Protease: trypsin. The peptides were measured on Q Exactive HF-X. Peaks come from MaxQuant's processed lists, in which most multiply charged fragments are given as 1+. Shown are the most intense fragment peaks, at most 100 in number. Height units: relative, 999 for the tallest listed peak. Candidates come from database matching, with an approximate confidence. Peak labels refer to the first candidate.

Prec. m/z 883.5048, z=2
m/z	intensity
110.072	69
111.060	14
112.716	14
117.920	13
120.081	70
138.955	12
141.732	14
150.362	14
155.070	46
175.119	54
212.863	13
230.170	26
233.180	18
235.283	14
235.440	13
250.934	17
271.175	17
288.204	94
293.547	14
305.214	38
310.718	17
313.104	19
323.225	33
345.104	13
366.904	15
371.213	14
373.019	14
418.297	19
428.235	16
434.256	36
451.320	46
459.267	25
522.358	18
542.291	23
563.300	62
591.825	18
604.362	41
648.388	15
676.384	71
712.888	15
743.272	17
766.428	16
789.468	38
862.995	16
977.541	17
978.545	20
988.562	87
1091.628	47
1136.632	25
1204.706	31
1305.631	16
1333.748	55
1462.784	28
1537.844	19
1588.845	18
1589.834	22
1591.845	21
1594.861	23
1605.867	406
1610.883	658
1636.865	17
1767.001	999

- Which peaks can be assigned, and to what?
  175.119 y1, 288.204 y2, 977.541 y8, 434.256 b1, 563.300 b2, 676.384 b3, 789.468 b4, 988.562 b6, 271.175 y2-NH3, 648.388 a3, 120.081 immonium F, 305.214 intact tag, 978.545 y8 iso1

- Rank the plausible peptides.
  1) [+304.2071]-EEIIQAFITELR (confidence 0.99)

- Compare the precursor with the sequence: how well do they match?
  The computed m/z is 883.5046; the error is therefore +0.2 ppm.

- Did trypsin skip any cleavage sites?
  None were missed.

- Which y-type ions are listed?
  y1, y2 and y8.

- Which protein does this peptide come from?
  Vasodilator-stimulated phosphoprotein (VASP, A0A9F5IV05), residues 397 to 408.